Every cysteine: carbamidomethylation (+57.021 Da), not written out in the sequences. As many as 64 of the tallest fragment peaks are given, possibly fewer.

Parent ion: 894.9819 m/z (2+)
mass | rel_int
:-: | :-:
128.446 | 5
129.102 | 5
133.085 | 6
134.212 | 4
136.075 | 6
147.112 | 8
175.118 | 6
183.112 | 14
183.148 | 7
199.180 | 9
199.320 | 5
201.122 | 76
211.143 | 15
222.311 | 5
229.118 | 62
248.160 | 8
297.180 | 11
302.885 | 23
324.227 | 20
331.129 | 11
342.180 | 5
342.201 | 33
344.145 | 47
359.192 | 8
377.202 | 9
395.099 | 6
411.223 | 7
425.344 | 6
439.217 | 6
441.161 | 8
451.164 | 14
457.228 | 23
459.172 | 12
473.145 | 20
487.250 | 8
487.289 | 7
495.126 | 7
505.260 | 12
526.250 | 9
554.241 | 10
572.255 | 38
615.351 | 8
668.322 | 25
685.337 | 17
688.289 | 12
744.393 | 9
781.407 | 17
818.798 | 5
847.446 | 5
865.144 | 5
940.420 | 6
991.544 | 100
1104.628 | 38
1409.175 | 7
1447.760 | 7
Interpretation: DLLDDILPLLYQETK
Assignment confidence: 99%
Modified residues: none
Mass error: -3.6 ppm
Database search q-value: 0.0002
Protein match: Cullin-associated NEDD8-dissociated protein 2 (Cand2, Q6ZQ73)
Protein's organism: Mus musculus
Observed mass: 1787.949 Da
Order taken from the database: D1-L2, P8-L9
Fragment matches:
- 147.112: y1 +K
- 248.160: y2 +T
- 377.202: y3 +E
- 505.260: y4 +Q
- 668.322: y5 +Y
- 781.407: y6 +L
- 991.544: y8 +PL
- 1104.628: y9 +L
- 1447.760: y12 +DDI
- 229.118: b2 +DL
- 342.201: b3 +L
- 457.228: b4 +D
- 572.255: b5 +D
- 685.337: b6 +I
- 129.102: y1-H2O
- 359.192: y3-H2O
- 487.250: y4-H2O
- 439.217: b4-H2O
- 554.241: b5-H2O
- 201.122: a2
- 183.148: LP-CO internal
- 211.143: LP internal
- 324.227: ILP internal
- 344.145: LDD internal
- 487.289: PLLY internal
- 615.351: PLLYQ internal
- 744.393: PLLYQE internal
- 136.075: immonium Y

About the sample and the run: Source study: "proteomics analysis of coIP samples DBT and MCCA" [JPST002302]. Species sampled: Mus musculus. Heart lysates in RIPA buffer immunoprecipitated with anti-DBT, anti-MCCA or IgG on protein G beads; tryptic peptides analysed label-free by nanoLC C18 on Q Exactive HF, positive ESI, data-dependent acquisition. The sample: genotype: wild type; treatment: anti-MCCA antibody pull-down. The peptides come from proteins digested with trypsin. For these spectra the fragmentation method was HCD.